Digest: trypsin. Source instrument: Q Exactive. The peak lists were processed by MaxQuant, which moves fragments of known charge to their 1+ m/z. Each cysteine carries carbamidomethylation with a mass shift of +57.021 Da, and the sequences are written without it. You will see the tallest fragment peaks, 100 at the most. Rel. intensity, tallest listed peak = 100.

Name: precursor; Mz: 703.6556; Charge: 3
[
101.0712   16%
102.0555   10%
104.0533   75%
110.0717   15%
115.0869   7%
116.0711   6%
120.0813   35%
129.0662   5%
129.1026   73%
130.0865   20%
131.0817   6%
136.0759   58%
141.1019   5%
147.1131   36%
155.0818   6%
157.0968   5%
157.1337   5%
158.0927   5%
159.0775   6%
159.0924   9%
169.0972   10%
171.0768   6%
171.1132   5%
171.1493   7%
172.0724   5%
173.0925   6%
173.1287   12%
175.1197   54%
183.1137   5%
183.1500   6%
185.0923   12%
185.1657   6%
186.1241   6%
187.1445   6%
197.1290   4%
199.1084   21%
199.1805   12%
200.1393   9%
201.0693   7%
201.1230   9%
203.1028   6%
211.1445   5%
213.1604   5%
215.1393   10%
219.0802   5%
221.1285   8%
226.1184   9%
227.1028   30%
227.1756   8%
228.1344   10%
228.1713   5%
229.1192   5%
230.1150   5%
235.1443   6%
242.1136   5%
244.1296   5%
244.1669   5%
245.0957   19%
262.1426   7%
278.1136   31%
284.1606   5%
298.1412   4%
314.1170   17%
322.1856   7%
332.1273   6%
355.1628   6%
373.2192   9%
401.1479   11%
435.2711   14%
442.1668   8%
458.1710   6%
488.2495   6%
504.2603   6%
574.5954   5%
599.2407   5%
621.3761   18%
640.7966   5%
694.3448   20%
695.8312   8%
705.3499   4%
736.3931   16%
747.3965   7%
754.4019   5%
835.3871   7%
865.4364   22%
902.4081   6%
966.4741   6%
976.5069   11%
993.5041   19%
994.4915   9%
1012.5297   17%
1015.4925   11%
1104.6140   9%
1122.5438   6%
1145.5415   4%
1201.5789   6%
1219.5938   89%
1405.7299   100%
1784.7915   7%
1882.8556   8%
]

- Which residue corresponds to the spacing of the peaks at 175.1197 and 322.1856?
  Delta = 147.0659; match: phenylalanine (F) (residue mass 147.0684).

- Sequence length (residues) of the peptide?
  The peptide has 21 residues.

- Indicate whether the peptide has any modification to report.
  Yes. The peptide carries the following: acetylation on the N-terminus.

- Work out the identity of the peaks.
  - 1219.59: y10
- 104.05: M immonium
- 175.12: y1
- 120.08: F immonium
- 865.44: y7
- 245.10: b2
- 993.50: y8
- 621.38: y5
- 314.12: b3-18
- 736.39: y6
- 101.07: Q immonium
- 435.27: y3
- 401.15: b4-18
- 102.06: E immonium
- 322.19: y2
- 458.17: b5-18
- 1122.54: y9
- 1201.58: y10-18
- 488.25: y8-18^2+
- 355.16: internal-PEQ
- 332.13: b3
- 158.09: y1-17
- 172.07: internal-GGG

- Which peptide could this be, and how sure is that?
  (ac)-AMSSGGSGGGVPEQEDSVLFR - secure

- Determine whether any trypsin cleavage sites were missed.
  No site was missed.